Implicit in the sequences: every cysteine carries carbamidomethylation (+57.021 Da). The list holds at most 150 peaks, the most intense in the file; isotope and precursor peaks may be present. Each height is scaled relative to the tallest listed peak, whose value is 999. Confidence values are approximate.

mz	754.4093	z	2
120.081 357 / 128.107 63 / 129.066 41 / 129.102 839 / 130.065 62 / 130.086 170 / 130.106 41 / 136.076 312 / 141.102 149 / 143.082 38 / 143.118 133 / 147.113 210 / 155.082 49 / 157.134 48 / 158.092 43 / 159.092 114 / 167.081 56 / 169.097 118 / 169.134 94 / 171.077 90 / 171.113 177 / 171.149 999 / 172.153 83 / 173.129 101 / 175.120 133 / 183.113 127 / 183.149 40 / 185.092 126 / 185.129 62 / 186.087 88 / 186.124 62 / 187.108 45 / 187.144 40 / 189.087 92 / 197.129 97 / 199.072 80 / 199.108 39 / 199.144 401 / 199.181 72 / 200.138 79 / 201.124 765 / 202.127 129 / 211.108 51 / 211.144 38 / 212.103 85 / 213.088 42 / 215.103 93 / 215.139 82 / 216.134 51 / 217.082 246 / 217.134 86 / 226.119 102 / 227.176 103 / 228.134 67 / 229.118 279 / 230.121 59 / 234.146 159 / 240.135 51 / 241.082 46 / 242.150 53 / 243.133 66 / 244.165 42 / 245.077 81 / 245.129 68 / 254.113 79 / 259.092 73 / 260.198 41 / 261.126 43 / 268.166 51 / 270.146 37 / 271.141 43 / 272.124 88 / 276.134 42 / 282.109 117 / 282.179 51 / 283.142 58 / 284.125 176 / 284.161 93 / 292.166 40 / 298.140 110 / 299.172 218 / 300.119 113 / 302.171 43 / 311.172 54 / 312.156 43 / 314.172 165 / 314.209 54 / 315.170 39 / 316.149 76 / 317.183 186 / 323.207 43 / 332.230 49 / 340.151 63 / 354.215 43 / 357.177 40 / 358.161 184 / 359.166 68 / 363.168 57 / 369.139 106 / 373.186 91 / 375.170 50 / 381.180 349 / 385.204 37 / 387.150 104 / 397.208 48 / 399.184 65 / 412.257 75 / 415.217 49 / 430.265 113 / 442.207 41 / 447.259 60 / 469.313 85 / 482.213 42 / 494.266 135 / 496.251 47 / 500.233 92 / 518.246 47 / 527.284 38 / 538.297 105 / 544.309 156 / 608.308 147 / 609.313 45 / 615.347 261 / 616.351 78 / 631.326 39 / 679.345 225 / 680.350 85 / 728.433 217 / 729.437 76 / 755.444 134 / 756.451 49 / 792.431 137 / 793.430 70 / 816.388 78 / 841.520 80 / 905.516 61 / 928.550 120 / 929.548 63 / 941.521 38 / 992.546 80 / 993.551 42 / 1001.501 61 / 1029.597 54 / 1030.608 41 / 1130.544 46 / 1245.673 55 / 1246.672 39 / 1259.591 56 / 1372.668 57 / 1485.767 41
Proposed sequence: VVDTTSLLANLM(ox)SK, probability 99%
Formula: C64H114N16O23S
Mass error: +5.1 ppm
Bonds covered: 12 of 13
What each peak is:
171.149: a2
129.102: y1-H2O
199.144: b2
381.180: y3
615.347: y6-CH4SO
679.345: y6
299.172: LAN internal
728.433: y7-CH4SO
147.113: y1
317.183: y3-CH4SO
130.086: y1-NH3
314.172: b3
234.146: y2
544.309: y5-CH4SO
608.308: y5
792.431: y7
494.266: y4
928.550: y9-CH4SO
430.265: y4-CH4SO
298.140: VDT-H2O internal
538.297: y10-H2O 2+
284.161: TSL-H2O internal
680.350: y6 isotope
172.153: a2 isotope
992.546: y9
841.520: y8-CH4SO
616.351: y6-CH4SO isotope
729.437: y7-CH4SO isotope
316.149: VDT internal
412.257: LLAN internal
793.430: y7 isotope
929.548: y9-CH4SO isotope
905.516: y8
363.168: y3-H2O
1245.673: y12-CH4SO
1029.597: y10-CH4SO
314.209: SLL internal
216.134: y2-H2O
375.170: NLM(ox) internal
415.217: b4
397.208: b4-H2O
609.313: y5 isotope
302.171: TSL internal
993.551: y9 isotope
130.106: y1-H2O isotope
1030.608: y10-CH4SO isotope
1246.672: y12-CH4SO isotope

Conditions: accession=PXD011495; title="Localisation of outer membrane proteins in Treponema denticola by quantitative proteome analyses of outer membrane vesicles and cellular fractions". Origin (species): Treponema denticola ATCC 35405. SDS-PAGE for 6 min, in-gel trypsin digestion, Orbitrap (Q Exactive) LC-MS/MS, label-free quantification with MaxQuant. Sample details: strain: ATCC 35405. Digest: trypsin. Fragmentation by HCD; spectra measured on Q Exactive.